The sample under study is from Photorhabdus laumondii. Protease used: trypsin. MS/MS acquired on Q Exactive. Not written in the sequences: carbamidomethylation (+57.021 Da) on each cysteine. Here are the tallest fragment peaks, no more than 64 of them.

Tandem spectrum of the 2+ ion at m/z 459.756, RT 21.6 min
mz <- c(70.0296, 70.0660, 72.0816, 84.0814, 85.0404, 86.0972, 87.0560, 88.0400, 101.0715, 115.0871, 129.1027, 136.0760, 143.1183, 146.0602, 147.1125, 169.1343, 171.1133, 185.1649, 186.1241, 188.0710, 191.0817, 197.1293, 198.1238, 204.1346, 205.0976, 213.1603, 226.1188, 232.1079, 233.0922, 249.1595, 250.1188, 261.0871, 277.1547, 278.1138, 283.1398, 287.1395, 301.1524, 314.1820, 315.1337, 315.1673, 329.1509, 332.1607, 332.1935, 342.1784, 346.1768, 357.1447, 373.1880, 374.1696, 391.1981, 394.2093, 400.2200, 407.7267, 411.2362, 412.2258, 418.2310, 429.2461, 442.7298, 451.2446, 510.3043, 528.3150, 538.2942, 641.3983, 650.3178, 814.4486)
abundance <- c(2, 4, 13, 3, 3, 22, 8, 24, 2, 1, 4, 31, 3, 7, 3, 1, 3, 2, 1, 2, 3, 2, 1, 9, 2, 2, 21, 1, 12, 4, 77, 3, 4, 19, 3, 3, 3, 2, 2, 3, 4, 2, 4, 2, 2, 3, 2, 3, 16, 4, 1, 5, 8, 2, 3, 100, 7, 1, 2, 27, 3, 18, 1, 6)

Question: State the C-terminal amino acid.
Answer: K, lysine.

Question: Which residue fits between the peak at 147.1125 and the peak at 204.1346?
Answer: The gap comes to 57.0221. The residue that fits is glycine (G), residue mass 57.0215.

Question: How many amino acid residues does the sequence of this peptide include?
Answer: A total of 8 residues.

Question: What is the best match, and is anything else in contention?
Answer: {"NYLVPQGK": 0.99}

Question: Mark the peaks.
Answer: 147.11 = y1 | 204.13 = y2 | 332.19 = y3 | 429.25 = y4 | 528.32 = y5 | 641.40 = y6 | 278.11 = b2 | 391.20 = b3 | 129.10 = y1-H2O | 186.12 = y2-H2O | 314.18 = y3-H2O | 315.17 = y3-NH3 | 411.24 = y4-H2O | 261.09 = b2-NH3 | 373.19 = b3-H2O | 374.17 = b3-NH3 | 87.06 = a1 | 250.12 = a2 | 451.24 = parent-NH3++ | 169.13 = internal VP-CO | 185.16 = internal LV-CO | 197.13 = internal VP | 198.12 = internal PQ-CO | 213.16 = internal LV | 226.12 = internal PQ | 249.16 = internal YL-CO | 277.15 = internal YL | 283.14 = internal PQG | 70.07 = immonium P | 72.08 = immonium V | 84.08 = immonium K-NH3 | 86.10 = immonium L/I | 101.07 = immonium Q | 136.08 = immonium Y

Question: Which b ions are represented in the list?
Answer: b2 and b3.